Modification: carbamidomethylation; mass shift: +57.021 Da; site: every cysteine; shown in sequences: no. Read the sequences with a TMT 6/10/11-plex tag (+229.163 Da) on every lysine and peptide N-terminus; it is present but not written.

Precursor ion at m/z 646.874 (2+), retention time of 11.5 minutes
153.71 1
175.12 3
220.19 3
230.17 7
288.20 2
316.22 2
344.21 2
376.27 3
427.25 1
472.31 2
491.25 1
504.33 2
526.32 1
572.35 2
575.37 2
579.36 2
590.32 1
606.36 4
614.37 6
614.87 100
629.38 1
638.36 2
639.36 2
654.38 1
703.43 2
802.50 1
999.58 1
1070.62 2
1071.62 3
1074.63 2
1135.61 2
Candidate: NM[Oxidation]VQAQK
Confidence: probable
Mods: oxidation on M2
Share of listed intensity explained: 78%
Backbone bonds with an ion: 6 of 6
Organism: Oceanidesulfovibrio marinus
Observed mass: 1291.733 Da
Order not shown by the fragments: none
Peak identities:
precursor-64(2+): 614.87
intact tag: 230.17
y1: 376.27
y3: 575.37
b1: 344.21
y4: 703.43
a1: 316.22
y2: 504.33
precursor-17(2+): 638.36
y5: 802.50
b3-64: 526.32
b2: 491.25
b2-64: 427.25
b4-64: 654.38
b3: 590.32

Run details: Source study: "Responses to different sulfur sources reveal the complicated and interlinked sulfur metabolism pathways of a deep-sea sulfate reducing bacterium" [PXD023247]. Sample origin: Oceanidesulfovibrio marinus. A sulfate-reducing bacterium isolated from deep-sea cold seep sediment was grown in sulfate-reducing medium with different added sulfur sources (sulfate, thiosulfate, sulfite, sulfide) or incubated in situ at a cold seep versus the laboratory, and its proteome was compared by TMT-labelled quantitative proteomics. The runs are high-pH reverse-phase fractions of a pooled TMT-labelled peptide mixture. Protein cleavage by trypsin. MS2 spectra: HCD, acquired on Q Exactive Plus.